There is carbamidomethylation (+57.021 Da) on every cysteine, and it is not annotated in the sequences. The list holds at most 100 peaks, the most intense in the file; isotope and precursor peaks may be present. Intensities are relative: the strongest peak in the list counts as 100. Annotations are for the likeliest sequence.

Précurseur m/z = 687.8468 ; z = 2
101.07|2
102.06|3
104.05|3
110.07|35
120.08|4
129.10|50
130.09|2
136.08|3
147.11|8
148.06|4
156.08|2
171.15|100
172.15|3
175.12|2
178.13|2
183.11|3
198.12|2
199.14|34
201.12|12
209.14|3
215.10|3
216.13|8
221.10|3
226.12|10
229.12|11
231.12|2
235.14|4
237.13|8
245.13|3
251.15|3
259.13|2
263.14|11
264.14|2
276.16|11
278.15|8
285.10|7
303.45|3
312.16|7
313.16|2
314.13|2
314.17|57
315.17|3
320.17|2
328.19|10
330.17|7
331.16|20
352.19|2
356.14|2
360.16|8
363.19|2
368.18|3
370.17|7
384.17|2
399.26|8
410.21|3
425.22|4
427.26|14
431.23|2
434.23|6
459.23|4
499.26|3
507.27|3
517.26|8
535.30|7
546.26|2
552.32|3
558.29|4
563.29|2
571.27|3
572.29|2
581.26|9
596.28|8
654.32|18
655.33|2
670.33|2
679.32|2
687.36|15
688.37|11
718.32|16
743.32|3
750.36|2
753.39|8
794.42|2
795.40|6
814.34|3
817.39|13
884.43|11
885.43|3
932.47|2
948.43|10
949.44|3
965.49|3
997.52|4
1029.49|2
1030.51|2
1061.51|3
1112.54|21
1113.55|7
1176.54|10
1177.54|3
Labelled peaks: nothing assigned
Assignment: unidentified
Observed mass: 1373.679 Da

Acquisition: The sample under study is from Felis catus. Recorded for this sample: material: brain tissue; health: healthy. The digest was prepared with trypsin. Tandem mass spectra were obtained on Q Exactive HF by means of HCD fragmentation.